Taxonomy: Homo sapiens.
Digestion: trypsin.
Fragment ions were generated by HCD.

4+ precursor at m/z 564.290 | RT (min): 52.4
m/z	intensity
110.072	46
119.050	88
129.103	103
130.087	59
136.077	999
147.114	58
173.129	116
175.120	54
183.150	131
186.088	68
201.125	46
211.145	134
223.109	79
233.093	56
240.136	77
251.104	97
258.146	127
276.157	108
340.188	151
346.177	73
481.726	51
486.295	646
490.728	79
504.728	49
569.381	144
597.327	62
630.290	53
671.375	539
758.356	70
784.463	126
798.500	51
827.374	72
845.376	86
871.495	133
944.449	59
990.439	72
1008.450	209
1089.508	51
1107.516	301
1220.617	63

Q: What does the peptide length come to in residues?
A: Residues: 19.

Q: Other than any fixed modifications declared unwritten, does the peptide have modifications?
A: Modifications to report: none.

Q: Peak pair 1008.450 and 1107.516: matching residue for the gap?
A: Gap: 99.066 | Match: valine (V) | Residue mass: 99.068

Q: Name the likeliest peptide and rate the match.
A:
  YTDHLQSYVIYSLGQPLEK (prob. 0.99)

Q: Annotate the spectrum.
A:
imm. Y: 136.077
y(4): 486.295
y(6): 671.375
b(9): 1107.516
b(8): 1008.450
internal PLE: 340.188
internal PL: 211.145
y(8): 871.495
internal PL-28: 183.150
y(2)-18: 258.146
y(7): 784.463
internal SL-28: 173.129
y(2): 276.157
y(1)-18: 129.103
internal SY: 251.104
b(7): 845.376
internal SY-28: 223.109
b(7)-18: 827.374
b(8)-18: 990.439
b(6): 758.356
internal GQ: 186.088
y(5)-17: 597.327
y(1)-17: 130.087
y(1): 147.114
internal SY-18: 233.093
b(5): 630.290
b(9)-18: 1089.508
b(8)^2: 504.728
imm. H: 110.072
internal SL: 201.125

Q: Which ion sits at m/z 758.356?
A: The ion b(6) accounts for m/z 758.356: the first 6 residues (YTDHLQ), charge 1+.